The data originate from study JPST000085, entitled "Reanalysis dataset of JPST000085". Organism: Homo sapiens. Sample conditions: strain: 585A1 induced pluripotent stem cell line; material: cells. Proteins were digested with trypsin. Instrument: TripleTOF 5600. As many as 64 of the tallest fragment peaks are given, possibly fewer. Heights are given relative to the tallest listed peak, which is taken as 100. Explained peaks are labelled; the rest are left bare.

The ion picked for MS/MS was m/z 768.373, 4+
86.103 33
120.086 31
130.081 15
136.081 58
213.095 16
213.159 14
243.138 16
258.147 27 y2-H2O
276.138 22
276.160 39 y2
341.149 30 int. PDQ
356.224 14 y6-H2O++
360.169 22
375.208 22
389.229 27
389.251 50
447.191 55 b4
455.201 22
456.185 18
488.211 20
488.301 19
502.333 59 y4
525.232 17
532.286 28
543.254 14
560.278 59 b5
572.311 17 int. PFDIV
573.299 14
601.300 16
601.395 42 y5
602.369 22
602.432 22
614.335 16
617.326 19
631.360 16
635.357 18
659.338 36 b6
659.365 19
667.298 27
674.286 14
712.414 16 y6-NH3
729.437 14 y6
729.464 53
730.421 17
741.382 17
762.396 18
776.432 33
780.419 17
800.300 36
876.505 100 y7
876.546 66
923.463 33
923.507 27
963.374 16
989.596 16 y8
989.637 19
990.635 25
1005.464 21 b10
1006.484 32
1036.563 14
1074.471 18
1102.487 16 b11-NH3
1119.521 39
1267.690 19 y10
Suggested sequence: SPFDIVGSSDNPDQNTEDYLFQVILEK (prob. 90%)
Modified residues: none
Elemental formula: C136H204N32O49
Calculated mass: 3069.4455 Da
Explained intensity: 34%
Bond coverage: 11 of 26
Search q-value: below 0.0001
Protein match: Protein kinase C iota type (PRKCI, P41743)
Protein positions: 451-477